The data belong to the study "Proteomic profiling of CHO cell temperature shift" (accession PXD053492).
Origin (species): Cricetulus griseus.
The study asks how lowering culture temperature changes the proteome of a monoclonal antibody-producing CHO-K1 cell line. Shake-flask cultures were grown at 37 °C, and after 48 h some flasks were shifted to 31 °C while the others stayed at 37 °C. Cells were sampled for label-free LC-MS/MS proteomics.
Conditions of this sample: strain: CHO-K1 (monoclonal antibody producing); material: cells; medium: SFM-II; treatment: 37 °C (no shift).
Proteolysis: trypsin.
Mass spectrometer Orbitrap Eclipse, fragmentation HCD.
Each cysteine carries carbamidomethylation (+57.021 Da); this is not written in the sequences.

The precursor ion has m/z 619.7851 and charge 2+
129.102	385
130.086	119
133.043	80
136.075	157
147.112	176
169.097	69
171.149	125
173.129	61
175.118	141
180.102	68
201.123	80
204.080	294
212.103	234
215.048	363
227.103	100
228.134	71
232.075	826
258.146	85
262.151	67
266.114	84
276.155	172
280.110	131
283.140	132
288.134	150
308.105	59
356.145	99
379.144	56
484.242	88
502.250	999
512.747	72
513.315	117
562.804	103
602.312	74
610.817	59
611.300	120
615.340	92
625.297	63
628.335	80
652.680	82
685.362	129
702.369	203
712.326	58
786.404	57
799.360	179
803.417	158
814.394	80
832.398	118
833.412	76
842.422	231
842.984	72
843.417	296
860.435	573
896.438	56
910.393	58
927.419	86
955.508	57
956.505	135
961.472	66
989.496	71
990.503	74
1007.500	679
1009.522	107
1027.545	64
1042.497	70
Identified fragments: 147.112 is y1 +K; 276.155 is y2 +E; 502.250 is y4 +PE; 615.340 is y5 +L; 702.369 is y6 +S; 803.417 is y7 +T; 860.435 is y8 +G; 1007.500 is y9 +F; 232.075 is b2 +AC; 379.144 is b3 +F; 129.102 is y1-H2O; 130.086 is y1-NH3; 258.146 is y2-H2O; 484.242 is y4-H2O; 842.422 is y8-H2O; 843.417 is y8-NH3; 989.496 is y9-H2O; 204.080 is a2; 173.129 is int(SL-CO); 201.123 is int(SL); 227.103 is int(PE); 280.110 is int(CF-CO); 308.105 is int(CF); 356.145 is int(PEE); 133.043 is Imm-C(cam); 990.503 is y9-H2O+i
Top candidate: ACFGTSLPEEK
Reliability: 99%
PTMs: only the fixed ones
Formula: C53H83N13O19S
Error: -7.5 ppm
Matched intensity: 61%
Cleavages seen: 8 of 10
Stretches of unproven order: A1-C2, P8-E9